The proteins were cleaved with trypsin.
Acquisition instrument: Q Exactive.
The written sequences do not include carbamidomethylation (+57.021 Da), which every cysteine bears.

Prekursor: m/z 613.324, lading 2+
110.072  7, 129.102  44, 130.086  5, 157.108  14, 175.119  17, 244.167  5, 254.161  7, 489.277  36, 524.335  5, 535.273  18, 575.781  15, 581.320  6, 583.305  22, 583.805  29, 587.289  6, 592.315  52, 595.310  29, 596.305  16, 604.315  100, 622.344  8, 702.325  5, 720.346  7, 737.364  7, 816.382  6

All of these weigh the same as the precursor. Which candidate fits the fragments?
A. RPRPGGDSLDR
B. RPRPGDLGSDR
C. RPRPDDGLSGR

Pick C, RPRPDDGLSGR. Matched b and y ions: 4 for A, 4 for B and 7 for C.

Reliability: 99%
Fragment annotation: y1-H2O 157.108 | y1 175.119 | b2 254.161 | y5 489.277 | y10 2+ 535.273 | b5 622.344 | b6-NH3 720.346 | b6 737.364 | y8 816.382